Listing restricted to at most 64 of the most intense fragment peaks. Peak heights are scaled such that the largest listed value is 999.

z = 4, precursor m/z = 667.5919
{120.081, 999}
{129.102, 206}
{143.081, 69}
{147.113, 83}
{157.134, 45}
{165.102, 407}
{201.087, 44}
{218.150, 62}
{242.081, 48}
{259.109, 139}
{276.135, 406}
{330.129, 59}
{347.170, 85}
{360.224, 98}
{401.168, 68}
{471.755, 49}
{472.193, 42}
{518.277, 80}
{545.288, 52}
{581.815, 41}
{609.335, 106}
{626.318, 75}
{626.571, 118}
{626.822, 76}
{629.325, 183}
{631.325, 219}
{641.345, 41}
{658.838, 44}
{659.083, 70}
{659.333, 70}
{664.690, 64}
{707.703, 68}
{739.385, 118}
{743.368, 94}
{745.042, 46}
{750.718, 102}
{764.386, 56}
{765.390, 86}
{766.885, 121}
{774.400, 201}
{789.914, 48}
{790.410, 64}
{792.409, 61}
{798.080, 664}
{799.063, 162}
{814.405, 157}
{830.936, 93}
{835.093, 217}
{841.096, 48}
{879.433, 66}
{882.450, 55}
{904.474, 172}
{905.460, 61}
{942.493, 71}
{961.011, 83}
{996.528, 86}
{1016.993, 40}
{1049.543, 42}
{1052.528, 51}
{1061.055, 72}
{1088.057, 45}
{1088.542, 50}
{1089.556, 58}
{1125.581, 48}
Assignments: 147.113 is y1 +K, 218.150 is y2 +A, 360.224 is y4 +AA, 629.325 is y7 +PGD, 743.368 is y8 +N, 814.405 is y9 +A, 942.493 is y10 +K, 471.755 is y10 2+, 545.288 is y11 2+ +F, 609.335 is y12 2+ +K, 766.885 is y15 2+ +AED, 830.936 is y16 2+ +K, 904.474 is y17 2+ +F, 961.011 is y18 2+ +L, 996.528 is y19 2+ +A, 664.690 is y19 3+, 1061.055 is y20 2+ +E, 707.703 is y20 3+, 1125.581 is y21 2+ +E, 750.718 is y21 3+, 774.400 is y22 3+ +A, 798.080 is y23 3+ +A, 276.135 is b2 +FQ, 347.170 is b3 +A, 129.102 is y1-H2O, 1052.528 is y20-NH3 2+, 259.109 is b2-NH3, 659.333 is b12-H2O 2+, 1088.057 is b20-H2O 2+, 1088.542 is b20-NH3 2+, 143.081 is int(AA), 201.087 is int(AE), 330.129 is int(AEE), 401.168 is int(AAEE), 120.081 is imm(F)
First choice: FQAAEEALFKAEDKFKANPGDAAAK 99%
Formula: C120H183N31O38; Theoretical neutral mass: 2666.3340 Da; Precursor error: +1.7 ppm; Cleavages seen: 18 of 24; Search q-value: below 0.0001; From protein: Uncharacterized protein (Amuc_0126, B2ULS6); Protein positions: 684-708; Species: Akkermansia muciniphila; Observed mass: 2666.338 Da; Order taken from the database: F1-Q2, A11-D13, P19-D21

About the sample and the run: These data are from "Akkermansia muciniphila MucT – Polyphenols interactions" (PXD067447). Species: Akkermansia muciniphila ATCC BAA-835. Proteins were subjected to digestion with trypsin. The measurements used Orbitrap Exploris 480 as the mass spectrometer and HCD for fragmentation.